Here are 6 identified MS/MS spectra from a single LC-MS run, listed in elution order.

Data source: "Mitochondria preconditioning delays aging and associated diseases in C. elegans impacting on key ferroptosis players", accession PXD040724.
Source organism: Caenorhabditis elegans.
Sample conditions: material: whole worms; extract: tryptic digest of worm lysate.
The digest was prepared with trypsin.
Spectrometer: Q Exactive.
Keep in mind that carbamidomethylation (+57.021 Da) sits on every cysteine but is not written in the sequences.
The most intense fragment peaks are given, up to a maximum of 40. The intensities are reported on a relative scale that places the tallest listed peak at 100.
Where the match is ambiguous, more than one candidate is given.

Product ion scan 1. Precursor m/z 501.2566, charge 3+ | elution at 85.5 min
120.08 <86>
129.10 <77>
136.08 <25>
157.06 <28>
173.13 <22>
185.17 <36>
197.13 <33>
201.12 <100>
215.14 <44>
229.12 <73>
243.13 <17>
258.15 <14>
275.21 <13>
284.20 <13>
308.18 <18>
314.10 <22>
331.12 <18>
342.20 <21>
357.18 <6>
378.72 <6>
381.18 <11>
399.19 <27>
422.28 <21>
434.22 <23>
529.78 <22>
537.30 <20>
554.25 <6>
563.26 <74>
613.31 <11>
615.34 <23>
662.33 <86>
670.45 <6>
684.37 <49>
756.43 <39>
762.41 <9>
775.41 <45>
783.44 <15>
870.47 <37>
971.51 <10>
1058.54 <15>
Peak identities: 120.08 -> immonium F, 129.10 -> y1-H2O, 275.21 -> y2, 314.10 -> b3-NH3, 331.12 -> b3, 357.18 -> internal-NEL, 422.28 -> y3, 529.78 -> y9 2+, 537.30 -> y4, 684.37 -> y5, 783.44 -> y6, 870.47 -> y7, 971.51 -> y8, 1058.54 -> y9
Plausible peptides:
- SNELSTSVFDFKK (prob. 99%)
PTMs: none
Mass error: +1.3 ppm
Matched intensity: 34%
Cleavages seen: 9 of 12
Precursor neutral mass: 1500.748 Da
Order not shown by the fragments: S1-E3

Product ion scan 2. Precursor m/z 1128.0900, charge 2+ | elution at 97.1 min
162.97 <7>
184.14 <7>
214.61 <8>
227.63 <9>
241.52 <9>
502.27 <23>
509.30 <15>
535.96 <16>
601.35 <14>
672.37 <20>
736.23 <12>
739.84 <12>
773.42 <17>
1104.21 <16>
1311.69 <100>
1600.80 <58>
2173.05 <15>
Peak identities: 502.27 -> y4, 509.30 -> b6-H2O, 601.35 -> y5, 672.37 -> y6, 773.42 -> y7, 1311.69 -> y12, 1600.80 -> y15
Plausible peptides:
- LTVAAAQSSDPAEQLTAVQQAR (prob. 90%)
PTMs: none
Mass error: +4.5 ppm
Matched intensity: 69%
Cleavages seen: 6 of 21
Precursor neutral mass: 2254.165 Da
Order not shown by the fragments: L1-Q7, S8-D10, P11-L15, Q19-R22

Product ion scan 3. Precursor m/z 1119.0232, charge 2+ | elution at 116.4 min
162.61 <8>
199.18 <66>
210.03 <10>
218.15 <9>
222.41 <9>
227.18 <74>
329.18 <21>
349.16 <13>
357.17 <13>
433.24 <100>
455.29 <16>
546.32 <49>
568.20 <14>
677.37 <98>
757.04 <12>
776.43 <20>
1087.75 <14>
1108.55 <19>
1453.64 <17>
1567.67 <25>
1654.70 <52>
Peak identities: 199.18 -> a2, 218.15 -> y2, 227.18 -> b2, 329.18 -> y3-NH3, 357.17 -> internal-IDQ, 433.24 -> y4, 455.29 -> b4, 546.32 -> y5, 677.37 -> y6, 776.43 -> y7, 1108.55 -> y10, 1567.67 -> y14, 1654.70 -> y15
Plausible peptides:
- LIIDQSDNDDNSMVMLSQAK (prob. 99%)
PTMs: none
Mass error: -1.5 ppm
Matched intensity: 85%
Cleavages seen: 10 of 19
Precursor neutral mass: 2236.032 Da
Order not shown by the fragments: I3-D4, D7-D10, N11-M13, S17-Q18, A19-K20

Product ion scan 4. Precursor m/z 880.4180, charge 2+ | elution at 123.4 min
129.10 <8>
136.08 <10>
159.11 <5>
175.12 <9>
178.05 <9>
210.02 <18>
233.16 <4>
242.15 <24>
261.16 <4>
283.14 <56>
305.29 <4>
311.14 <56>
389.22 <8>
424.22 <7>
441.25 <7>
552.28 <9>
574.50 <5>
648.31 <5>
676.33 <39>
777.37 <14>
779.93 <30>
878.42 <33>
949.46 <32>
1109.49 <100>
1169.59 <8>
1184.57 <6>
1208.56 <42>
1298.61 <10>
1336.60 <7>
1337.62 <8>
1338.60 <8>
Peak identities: 136.08 -> immonium Y, 175.12 -> y1, 233.16 -> internal-FL-CO, 242.15 -> internal-LQ, 261.16 -> internal-FL, 283.14 -> a2, 311.14 -> b2, 389.22 -> internal-FLQ, 424.22 -> b3, 552.28 -> b4, 676.33 -> y5, 777.37 -> y6, 878.42 -> y7, 949.46 -> y8, 1109.49 -> y9, 1208.56 -> y10, 1336.60 -> y11
Plausible peptides:
- YFLQVCATTPCMLR (prob. 99%)
PTMs: only the fixed ones
Mass error: -2.3 ppm
Matched intensity: 78%
Cleavages seen: 9 of 13
Precursor neutral mass: 1758.821 Da
Order not shown by the fragments: Y1-F2, P10-L13

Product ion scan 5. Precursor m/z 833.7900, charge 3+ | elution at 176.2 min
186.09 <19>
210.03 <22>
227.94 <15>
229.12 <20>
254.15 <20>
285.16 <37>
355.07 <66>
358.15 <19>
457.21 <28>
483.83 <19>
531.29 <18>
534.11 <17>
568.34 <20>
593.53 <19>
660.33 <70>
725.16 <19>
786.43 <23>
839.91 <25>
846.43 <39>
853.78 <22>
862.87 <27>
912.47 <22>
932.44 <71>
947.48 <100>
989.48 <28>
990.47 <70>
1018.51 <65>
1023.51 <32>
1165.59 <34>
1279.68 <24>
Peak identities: 186.09 -> b2, 285.16 -> b3, 531.29 -> y4, 568.34 -> b6, 660.33 -> y5, 846.43 -> y7, 947.48 -> y8, 1018.51 -> y9, 1165.59 -> y10
Plausible peptides:
- GQVIGLISQEPVLFATSVEENIR (prob. 90%)
PTMs: none
Mass error: +4.0 ppm
Matched intensity: 40%
Cleavages seen: 9 of 22
Precursor neutral mass: 2498.348 Da
Order not shown by the fragments: G1-Q2, I4-L6, I7-L13, S17-V18, E20-R23

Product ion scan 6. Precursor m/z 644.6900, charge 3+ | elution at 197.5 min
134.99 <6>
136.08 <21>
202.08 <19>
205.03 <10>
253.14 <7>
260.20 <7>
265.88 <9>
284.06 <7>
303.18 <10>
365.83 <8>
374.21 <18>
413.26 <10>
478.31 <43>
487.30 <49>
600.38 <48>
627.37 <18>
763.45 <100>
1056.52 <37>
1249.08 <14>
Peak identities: 136.08 -> immonium Y, 202.08 -> b2, 303.18 -> y2, 374.21 -> y3, 487.30 -> y4, 600.38 -> y5, 763.45 -> y6, 1056.52 -> b10
Plausible peptides:
- SNVQEILSNALYLIAQR (prob. 90%)
PTMs: none
Mass error: +0.3 ppm
Matched intensity: 68%
Cleavages seen: 7 of 16
Precursor neutral mass: 1931.048 Da
Order not shown by the fragments: S1-N2, V3-A10, Q16-R17